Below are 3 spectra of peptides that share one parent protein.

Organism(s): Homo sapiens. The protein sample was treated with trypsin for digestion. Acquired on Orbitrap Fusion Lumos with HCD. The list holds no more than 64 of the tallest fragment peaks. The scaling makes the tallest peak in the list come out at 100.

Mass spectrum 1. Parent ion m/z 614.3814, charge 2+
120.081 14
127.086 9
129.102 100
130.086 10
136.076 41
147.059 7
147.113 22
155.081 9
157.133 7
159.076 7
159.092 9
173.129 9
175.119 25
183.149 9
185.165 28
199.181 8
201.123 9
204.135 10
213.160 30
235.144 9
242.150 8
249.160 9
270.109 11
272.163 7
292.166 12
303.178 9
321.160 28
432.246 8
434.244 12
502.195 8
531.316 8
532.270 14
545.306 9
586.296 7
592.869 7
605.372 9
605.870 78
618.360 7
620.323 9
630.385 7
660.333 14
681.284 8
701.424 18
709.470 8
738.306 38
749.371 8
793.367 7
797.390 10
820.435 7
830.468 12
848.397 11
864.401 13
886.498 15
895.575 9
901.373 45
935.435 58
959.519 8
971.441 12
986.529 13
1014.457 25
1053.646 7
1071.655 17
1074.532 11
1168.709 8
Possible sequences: {"RLLNIVSVTGR": "98%"}
Fragment ions:
y1+ +R	175.119
y6+	618.360
y10+	1071.655
b6+	709.470
b8+ +SV	895.575
b10+ +TG	1053.646
prec-H2O++	605.372
prec-NH3++	605.870

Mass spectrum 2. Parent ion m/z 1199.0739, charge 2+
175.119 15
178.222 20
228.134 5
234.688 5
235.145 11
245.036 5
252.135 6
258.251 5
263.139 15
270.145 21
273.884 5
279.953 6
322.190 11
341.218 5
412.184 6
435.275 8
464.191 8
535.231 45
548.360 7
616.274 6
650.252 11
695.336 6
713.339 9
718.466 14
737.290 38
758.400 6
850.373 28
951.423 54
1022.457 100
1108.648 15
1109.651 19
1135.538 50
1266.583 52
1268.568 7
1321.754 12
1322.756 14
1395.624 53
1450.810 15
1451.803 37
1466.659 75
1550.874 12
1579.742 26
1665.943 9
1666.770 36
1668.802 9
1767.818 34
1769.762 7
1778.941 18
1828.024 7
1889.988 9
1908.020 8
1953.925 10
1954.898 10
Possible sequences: {"LSSVGGETSLAEMIATLSDAC(cam)ER": "99%"}
Fragment ions:
y1+ +R	175.119
y3+ +C(cam)E	464.191
y4+ +A	535.231
y5+ +D	650.252
y6+ +S	737.290
y7+ +L	850.373
y8+ +T	951.423
y9+ +A	1022.457
y10+ +I	1135.538
y11+ +M	1266.583
y12+ +E	1395.624
y13+ +A	1466.659
y14+ +L	1579.742
y15+ +S	1666.770
y16+ +T	1767.818
b3-H2O+	270.145
b8-H2O+	713.339

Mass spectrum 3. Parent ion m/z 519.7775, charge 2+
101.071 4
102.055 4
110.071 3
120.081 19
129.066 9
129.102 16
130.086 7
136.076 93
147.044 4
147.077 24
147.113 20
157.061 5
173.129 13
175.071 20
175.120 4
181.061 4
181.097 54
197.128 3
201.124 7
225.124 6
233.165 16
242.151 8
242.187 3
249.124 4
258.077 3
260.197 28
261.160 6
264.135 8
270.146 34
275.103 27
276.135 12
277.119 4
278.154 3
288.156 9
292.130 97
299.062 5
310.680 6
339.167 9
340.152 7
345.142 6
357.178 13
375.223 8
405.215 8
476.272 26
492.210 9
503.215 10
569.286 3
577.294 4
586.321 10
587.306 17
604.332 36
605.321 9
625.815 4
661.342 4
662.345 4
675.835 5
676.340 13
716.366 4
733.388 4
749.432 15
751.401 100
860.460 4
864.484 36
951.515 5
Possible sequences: {"SSLFQTDLK": "99%"}
Fragment ions:
y1+ +K	147.113
y2+ +L	260.197
y3+ +D	375.223
y4+ +T	476.272
y5+ +Q	604.332
y6+ +F	751.401
y7+ +L	864.484
y8+ +S	951.515
b2+ +SS	175.071
b3+ +L	288.156
y1-H2O+	129.102
y1-NH3+	130.086
y2-H2O+	242.187
y5-H2O+	586.321
y5-NH3+	587.306
y6-H2O+	733.388
b2-H2O+	157.061
b3-H2O+	270.146
a2+	147.077
internal SL-CO	173.129
internal SL	201.124
internal LF-CO	233.165
internal LF	261.160
internal FQ	276.135
internal QTD	345.142
internal FQTD	492.210
imm. Q	101.071
imm. F	120.081

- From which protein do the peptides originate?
  Kinase D-interacting substrate of 220 kDa (KIDINS220, Q9ULH0).